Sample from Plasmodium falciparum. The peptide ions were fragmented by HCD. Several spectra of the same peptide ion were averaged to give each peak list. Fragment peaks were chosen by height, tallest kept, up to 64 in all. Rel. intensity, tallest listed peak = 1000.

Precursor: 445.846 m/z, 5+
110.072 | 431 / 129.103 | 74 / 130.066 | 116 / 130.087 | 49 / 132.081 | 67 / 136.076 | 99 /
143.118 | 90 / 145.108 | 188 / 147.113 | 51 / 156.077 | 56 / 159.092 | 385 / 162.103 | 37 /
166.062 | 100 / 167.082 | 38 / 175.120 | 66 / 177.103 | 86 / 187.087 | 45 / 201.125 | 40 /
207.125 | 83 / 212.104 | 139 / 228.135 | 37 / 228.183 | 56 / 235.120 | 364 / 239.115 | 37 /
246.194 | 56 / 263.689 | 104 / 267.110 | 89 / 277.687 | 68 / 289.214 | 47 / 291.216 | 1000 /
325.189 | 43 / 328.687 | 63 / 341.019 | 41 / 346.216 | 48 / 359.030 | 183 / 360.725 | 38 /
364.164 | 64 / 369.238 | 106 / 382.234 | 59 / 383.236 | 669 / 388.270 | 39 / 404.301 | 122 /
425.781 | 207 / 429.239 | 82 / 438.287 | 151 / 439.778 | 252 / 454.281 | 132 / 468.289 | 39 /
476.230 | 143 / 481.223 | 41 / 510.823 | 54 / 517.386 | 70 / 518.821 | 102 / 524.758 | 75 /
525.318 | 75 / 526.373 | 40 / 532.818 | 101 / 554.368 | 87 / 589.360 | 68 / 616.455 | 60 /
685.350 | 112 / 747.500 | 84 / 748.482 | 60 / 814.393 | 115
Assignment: [iTRAQ4plex]-K[iTRAQ4plex]HPNLWIPHEC[Carbamidomethyl]SFK[iTRAQ4plex]
Reliability: very high
Mods: an iTRAQ 4-plex tag on the N-terminus, an iTRAQ 4-plex tag on K1, carbamidomethylation on C11 and an iTRAQ 4-plex tag on K14; Chemical formula: C95[13C]9H157N26[15N]3O23S; Monoisotopic mass: 2224.1941 Da; Intensity explained: 62%; Bond coverage: 11 of 13; Order not fixed by the main ion series: K1-H2, P3-N4
Marked peaks: y1 (291.216), y2 (438.287), y3 (525.318), y4 (685.350), y5 (814.393), y6(2+) (476.230), y7(2+) (524.758), b2 (554.368), b2(2+) (277.687), b4(2+) (383.236), b5(2+) (439.778), b6(2+) (532.818), b7(2+) (589.360), a2 (526.373), internal HP-CO (207.125), internal PN (212.104), internal NL (228.135), internal HP (235.120), internal HE-CO (239.115), internal HE (267.110), internal PNL (325.189), internal PHE (364.164), immonium H (110.072), immonium W (159.092), tag ion (145.108)